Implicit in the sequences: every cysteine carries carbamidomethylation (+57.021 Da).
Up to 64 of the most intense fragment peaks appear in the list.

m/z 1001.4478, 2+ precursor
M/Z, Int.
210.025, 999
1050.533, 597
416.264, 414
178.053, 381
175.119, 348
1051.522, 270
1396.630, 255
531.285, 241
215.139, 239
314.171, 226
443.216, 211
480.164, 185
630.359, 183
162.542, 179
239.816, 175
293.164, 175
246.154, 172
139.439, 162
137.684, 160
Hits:
#1 ELAEYCGEGPEHVDAVAR	very strong, 99%
Error: -4.4 ppm
Protein match: Uncharacterized protein (LtaPh_3645900, A0A640KVH9)
Location: 95-112
Annotated peaks:
- y10, 1050.533
- y4, 416.264
- y1, 175.119
- y13, 1396.630
- y5, 531.285
- a2, 215.139
- b3, 314.171
- b4, 443.216
- y6, 630.359
- y2, 246.154

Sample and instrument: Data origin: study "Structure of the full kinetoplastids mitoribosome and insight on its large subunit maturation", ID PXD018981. The study's record names Leishmania tarentolae and Trypanosoma cruzi cruzi. Protease for the digest: trypsin. The mass spectrometer used was Q Exactive, with HCD as the fragmentation method.